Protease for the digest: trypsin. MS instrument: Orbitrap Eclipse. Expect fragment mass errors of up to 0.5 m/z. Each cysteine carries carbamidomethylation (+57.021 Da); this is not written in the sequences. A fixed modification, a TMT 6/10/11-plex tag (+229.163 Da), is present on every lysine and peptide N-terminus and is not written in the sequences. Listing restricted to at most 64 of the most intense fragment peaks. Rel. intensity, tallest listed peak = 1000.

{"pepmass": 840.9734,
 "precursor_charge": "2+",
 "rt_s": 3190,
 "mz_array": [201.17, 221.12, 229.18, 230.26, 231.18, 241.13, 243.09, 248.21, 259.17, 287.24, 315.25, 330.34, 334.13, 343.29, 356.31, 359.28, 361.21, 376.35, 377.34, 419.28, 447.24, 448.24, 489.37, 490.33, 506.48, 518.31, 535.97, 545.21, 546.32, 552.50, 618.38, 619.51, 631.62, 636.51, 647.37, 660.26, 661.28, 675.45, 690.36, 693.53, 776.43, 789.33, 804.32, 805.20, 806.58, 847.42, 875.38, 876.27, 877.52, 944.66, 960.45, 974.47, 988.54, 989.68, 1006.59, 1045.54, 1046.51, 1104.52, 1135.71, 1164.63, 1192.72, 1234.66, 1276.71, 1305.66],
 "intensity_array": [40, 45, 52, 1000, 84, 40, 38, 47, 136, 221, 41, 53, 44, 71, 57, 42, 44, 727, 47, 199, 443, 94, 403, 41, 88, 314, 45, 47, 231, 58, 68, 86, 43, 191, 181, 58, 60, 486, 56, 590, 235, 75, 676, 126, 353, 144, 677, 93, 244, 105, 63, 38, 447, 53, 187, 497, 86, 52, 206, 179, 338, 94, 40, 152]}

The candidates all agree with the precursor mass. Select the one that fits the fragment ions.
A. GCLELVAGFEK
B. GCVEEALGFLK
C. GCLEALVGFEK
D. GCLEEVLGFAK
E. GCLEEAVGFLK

B, namely GCVEEALGFLK. Matched b and y ions per candidate: 5 for A, 19 for B, 5 for C, 5 for D and 11 for E.

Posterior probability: 99%
Peak assignments:
m/z 376.35: y(1)
m/z 875.38: b(6)
m/z 804.32: b(5)
m/z 693.53: y(4)
m/z 1045.54: b(8)
m/z 675.45: b(4) or y(4)-H2O
m/z 988.54: b(7)
m/z 447.24: b(2)
m/z 489.37: y(2)
m/z 806.58: y(5)
m/z 1192.72: b(9)
m/z 518.31: a(3)
m/z 877.52: y(6)
m/z 776.43: a(5)
m/z 546.32: b(3)
m/z 287.24: b(1)
m/z 1135.71: y(8)
m/z 419.28: a(2)
m/z 636.51: y(3)
m/z 1006.59: y(7)
m/z 647.37: a(4)
m/z 1164.63: a(9)
m/z 1305.66: b(10)
m/z 847.42: a(6)
m/z 259.17: a(1)
m/z 805.20: b(5)+i
m/z 448.24: b(2)+i
m/z 1234.66: y(9)
m/z 876.27: b(6)+i
m/z 1046.51: b(8)+i
m/z 619.51: y(3)-NH3
m/z 960.45: a(7)
m/z 377.34: y(1)+i
m/z 359.28: y(1)-NH3
m/z 490.33: y(2)+i